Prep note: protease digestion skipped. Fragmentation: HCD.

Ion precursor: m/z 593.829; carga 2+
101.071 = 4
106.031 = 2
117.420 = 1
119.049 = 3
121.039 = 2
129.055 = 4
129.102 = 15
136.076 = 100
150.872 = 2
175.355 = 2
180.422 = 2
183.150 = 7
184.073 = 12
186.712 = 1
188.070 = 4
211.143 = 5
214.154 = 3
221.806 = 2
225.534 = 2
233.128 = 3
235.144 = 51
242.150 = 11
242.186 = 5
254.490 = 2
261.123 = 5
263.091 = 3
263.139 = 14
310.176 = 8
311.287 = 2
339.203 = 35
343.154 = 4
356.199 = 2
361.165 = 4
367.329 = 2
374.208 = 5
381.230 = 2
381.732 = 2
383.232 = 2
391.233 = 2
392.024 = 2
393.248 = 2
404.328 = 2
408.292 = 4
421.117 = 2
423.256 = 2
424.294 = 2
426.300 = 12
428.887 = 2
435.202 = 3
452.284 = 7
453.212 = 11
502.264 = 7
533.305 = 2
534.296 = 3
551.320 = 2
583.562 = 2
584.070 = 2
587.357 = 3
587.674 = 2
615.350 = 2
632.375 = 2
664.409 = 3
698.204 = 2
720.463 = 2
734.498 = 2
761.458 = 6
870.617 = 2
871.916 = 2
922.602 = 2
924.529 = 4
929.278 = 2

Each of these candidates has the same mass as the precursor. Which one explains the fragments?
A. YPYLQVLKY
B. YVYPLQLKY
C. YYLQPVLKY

Result: B, YVYPLQLKY.

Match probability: 99%
Fragment assignments:
mz,ion
136.076,immonium Y
235.144,a2
339.203,internal PLQ
263.139,b2
242.150,internal LQ
310.176,y2
183.150,internal PL-CO
502.264,internal YPLQ
761.458,y6
242.186,internal LK
211.143,internal PL
374.208,internal YPL
261.123,internal YP
101.071,immonium Q
924.529,y7
233.128,internal YP-CO
664.409,y5
214.154,internal LQ-CO
534.296,y4-NH3
533.305,y4-H2O
423.256,y3
551.320,y4
381.230,y6 2+